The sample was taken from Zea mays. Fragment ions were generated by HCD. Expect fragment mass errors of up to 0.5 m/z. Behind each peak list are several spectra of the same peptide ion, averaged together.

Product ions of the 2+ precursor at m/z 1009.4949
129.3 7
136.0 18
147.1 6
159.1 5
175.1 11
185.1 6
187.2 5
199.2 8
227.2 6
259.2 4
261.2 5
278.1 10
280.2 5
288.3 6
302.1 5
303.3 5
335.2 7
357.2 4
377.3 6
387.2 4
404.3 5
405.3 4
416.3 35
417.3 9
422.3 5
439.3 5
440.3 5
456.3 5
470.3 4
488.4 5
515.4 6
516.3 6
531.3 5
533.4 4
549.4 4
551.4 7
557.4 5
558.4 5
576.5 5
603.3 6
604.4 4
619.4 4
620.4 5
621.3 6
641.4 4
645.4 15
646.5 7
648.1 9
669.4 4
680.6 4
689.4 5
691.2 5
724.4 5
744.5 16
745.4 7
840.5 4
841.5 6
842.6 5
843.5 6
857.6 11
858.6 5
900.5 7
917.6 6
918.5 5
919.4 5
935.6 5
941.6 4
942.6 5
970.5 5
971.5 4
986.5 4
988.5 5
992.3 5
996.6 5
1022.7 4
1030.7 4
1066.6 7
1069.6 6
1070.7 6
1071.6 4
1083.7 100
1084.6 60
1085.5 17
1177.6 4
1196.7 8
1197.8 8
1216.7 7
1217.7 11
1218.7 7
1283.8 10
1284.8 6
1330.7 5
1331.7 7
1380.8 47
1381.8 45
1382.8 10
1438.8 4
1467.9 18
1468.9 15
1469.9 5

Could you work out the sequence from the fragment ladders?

Charge 2+ and m/z 1009.4949 put the neutral mass of the precursor at 2016.975 Da.

For the y series, read from the C-terminus and start from water plus a proton (19.018):
y2 288.3: +269.3 = tentatively L/I + R, order unknown
y3 416.3: +128.0 = K/Q
y4 531.3: +115.0 = D
y5 645.4: +114.1 = N
y6 744.5: +99.1 = V
y7 857.6: +113.1 = L/I
y8 986.5: +128.9 = E
y9 1083.7: +97.2 = P
y10 1196.7: +113.0 = L/I
y11 1283.8: +87.1 = S
y12 1380.8: +97.0 = P
y13 1467.9: +87.1 = S
From the final y ion to the full peptide (MH+): 550.1 = a gap of unknown composition

b ions in order from the N-terminus, measured from a proton (1.007):
b2 278.1: +277.1 = tentatively N + Y, order unknown
b3 335.2: +57.1 = G
b4 422.3: +87.1 = S
b5 551.4: +129.1 = E

Reading, N- to C-terminus: <gap 277.1>GSESPSLPELVND(K/Q)<gap 269.3> (unresolved stretches are given as masses). L stands for leucine or isoleucine, which have the same mass.

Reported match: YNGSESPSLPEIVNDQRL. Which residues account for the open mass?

277.1 = YN (calculated 277.106)
269.3 = RL (calculated 269.185)
Whole peptide: calculated 2016.975 Da, measured 2016.975.

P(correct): 99%
Interpreted peaks: 288.3 [y2], 416.3 [y3], 531.3 [y4], 645.4 [y5], 744.5 [y6], 857.6 [y7], 986.5 [y8], 1083.7 [y9], 1196.7 [y10], 1283.8 [y11], 1380.8 [y12], 1467.9 [y13], 278.1 [b2], 335.2 [b3], 422.3 [b4], 551.4 [b5], 840.5 [y7-NH3], 1066.6 [y9-NH3], 261.2 [b2-NH3], 620.4 [b6-H2O], 621.3 [b6-NH3], 417.3 [y3 isotope], 646.5 [y5 isotope], 745.4 [y6 isotope], 858.6 [y7 isotope], 1084.6 [y9 isotope], 1197.8 [y10 isotope], 1284.8 [y11 isotope], 1381.8 [y12 isotope], 1468.9 [y13 isotope]